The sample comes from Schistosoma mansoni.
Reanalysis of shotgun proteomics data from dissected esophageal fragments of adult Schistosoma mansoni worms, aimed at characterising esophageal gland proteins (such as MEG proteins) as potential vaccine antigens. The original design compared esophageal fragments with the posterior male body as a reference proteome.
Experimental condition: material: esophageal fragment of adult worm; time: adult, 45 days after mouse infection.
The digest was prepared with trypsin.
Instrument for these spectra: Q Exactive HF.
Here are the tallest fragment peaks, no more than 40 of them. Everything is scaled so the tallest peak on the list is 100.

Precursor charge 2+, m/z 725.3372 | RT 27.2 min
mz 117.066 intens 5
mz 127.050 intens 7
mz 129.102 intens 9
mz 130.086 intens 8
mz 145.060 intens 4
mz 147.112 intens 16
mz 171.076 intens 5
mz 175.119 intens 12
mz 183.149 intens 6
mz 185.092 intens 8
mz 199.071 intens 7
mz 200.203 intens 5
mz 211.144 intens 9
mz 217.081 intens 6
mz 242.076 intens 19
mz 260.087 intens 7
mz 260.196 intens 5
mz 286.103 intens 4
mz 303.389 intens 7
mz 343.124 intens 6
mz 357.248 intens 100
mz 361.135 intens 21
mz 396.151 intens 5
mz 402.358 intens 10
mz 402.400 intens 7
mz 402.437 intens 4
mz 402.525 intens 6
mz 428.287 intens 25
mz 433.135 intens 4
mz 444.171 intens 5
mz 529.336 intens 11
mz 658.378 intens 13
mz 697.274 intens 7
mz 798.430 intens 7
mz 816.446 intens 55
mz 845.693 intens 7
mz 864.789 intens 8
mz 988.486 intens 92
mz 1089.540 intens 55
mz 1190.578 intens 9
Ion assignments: y3 = 357.248, y10 = 988.486, y11 = 1089.540, y8 = 816.446, y4 = 428.287, b4 = 361.135, b3-H2O = 242.076, y1 = 147.112, y6 = 658.378, y5 = 529.336, y12 = 1190.578, y1-H2O = 129.102, internal PL = 211.144, y1-NH3 = 130.086, y8-H2O = 798.430, b3 = 260.087, b2-H2O = 127.050, internal DT-H2O = 199.071, b4-H2O = 343.124, internal DT = 217.081, internal PL-CO = 183.149, y2 = 260.196, a2 = 117.066, b5-H2O = 444.171, b2 = 145.060
Possible identities:
1. GSDTTGDGTETAPLK	near certain
Modified residues: none
Elemental formula: C58H96N16O27
Mass error: -2.2 ppm
Bonds covered: 11 of 14
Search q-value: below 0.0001
Taxon: Schistosoma mansoni
Measured neutral mass: 1448.660 Da